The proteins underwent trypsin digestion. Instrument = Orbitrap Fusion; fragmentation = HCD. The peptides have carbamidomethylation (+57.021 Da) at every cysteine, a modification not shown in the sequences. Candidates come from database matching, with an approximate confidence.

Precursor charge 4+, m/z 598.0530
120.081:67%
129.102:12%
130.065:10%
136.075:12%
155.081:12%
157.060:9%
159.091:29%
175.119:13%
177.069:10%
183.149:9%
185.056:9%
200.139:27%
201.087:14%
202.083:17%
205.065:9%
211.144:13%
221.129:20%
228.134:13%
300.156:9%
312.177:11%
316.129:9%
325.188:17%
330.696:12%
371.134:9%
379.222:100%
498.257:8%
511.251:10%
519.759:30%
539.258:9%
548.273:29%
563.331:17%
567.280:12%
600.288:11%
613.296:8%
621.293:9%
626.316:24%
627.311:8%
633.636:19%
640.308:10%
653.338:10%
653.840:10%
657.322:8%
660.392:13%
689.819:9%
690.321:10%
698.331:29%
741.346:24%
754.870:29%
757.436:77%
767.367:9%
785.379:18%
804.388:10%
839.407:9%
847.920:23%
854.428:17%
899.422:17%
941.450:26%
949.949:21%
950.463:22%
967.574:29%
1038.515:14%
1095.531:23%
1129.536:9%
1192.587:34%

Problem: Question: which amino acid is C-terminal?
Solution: R, that is, arginine.

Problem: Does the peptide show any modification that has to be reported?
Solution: The answer is no.

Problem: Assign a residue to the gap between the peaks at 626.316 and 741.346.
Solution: The step is 115.030; aspartate (D) has residue mass 115.027 and matches it.

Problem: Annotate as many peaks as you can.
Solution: 175.119 y1 +R, 312.177 y2 +H, 498.257 y3 +W, 626.316 y4 +Q, 741.346 y5 +D, 854.428 y6 +L, 941.450 y7 +S, 1038.515 y8 +P, 519.759 y8(2+), 1095.531 y9 +G, 548.273 y9(2+), 1192.587 y10 +P, 653.338 y11(2+) +L, 657.322 b6, 785.379 b7 +Q, 511.251 b5-18, 767.367 b7-18, 300.156 int(VEA), 567.280 int(PGPSLD), 159.091 Imm-W, 653.840 y11(2+) iso1

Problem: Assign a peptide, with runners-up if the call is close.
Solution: EKAEAQQVEALPGPSLDQWHR
Confidence in the match: 99%
Apparently also in the isolation window: NLPLPPPPPPR, charge 2, m/z 597.85; its peaks: 228.134 b2, 325.188 b3, 563.331 y5, 757.436 y7, 967.574 y9